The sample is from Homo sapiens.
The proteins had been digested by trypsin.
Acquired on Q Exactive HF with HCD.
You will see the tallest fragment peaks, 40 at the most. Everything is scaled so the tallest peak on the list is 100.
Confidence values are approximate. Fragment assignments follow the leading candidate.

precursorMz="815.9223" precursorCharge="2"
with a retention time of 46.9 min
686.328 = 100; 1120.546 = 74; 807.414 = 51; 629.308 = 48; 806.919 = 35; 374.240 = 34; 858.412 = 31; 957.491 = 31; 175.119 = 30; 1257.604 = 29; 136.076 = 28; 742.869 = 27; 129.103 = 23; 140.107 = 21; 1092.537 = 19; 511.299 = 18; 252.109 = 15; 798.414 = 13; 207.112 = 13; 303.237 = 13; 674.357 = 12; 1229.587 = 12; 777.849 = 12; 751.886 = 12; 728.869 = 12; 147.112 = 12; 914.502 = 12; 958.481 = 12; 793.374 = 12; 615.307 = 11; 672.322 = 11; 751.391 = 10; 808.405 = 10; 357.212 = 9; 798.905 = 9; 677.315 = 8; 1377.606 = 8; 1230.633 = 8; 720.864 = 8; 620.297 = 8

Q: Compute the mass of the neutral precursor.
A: Neutral mass = 2 × (m/z − 1.00728) = 1629.830 Da.

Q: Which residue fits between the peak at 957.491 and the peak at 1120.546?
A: The difference is 163.055, which corresponds to tyrosine (Y), residue mass 163.063.

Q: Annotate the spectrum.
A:
y1 +K	147.112
y3 +NL	374.240
y4 +H	511.299
y5 +Y	674.357
b8	858.412
b9 +V	957.491
b10 +Y	1120.546
b11 +H	1257.604
b11++	629.308
b12++ +N	686.328
b13++ +L	742.869
y1-H2O	129.103
y3-NH3	357.212
b11-H2O++	620.297
b12-H2O++	677.315
parent-H2O++	806.919
parent-NH3++	807.414
int(HN)	252.109
Y immonium	136.076

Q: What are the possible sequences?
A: EAMRIGAEVYHNLK - almost certain, 99%

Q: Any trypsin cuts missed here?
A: 1 altogether: after R4.

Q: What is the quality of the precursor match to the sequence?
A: From the calculated m/z, 815.9221, an error of +0.2 ppm follows.